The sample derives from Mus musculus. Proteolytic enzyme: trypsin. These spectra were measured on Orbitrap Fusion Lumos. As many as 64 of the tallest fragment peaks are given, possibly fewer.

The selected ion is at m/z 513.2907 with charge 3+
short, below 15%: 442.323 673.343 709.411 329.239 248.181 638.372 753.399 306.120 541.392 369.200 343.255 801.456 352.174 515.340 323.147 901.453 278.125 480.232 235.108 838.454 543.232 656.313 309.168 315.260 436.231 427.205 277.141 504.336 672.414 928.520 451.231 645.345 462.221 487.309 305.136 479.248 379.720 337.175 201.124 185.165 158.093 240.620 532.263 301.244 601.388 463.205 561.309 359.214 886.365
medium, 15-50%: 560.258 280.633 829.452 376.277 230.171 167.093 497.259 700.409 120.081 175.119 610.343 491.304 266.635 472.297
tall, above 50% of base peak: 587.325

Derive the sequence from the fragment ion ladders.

The precursor is at m/z 513.2907, its charge is 3+, and its neutral mass is 1536.850 Da.

Take water plus a proton (19.018) as the start and read the y series from the C-terminus:
y1 175.119: +156.101 = R
y2 369.200: +194.081 = H(+57.02)
y3 497.259: +128.059 = Q
y4 610.343: +113.084 = L/I
y5 709.411: +99.068 = V
y6 838.454: +129.043 = E
Mass difference, last y ion to MH+: 699.40 = unidentified residues

The b ions, taken from the N-terminus, build up from a proton (1.007):
b1 343.255: +342.248 = L/I with the terminal +229.16
b2 472.297: +129.042 = E
b3 587.325: +115.028 = D
b4 700.409: +113.084 = L/I
b5 829.452: +129.043 = E
b6 928.520: +99.068 = V

Match: (tmt)-LEDLEVIQH(cam)R, calculated mass 1536.846 Da. Note that the steps do not separate L from I.

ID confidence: probable
Annotated peaks:
587.325  b3+
829.452  b5+
230.171  tag ion
497.259  y3+
700.409  b4+
175.119  y1+
610.343  y4+
472.297  b2+
709.411  y5+
369.200  y2+
343.255  b1+
801.456  a5+
352.174  y2-NH3+
480.232  y3-NH3+
838.454  y6+
315.260  a1+
436.231  internal IQH(cam)
672.414  a4+
928.520  b6+
479.248  y3-H2O+
158.093  y1-NH3+
240.620  y3-NH3++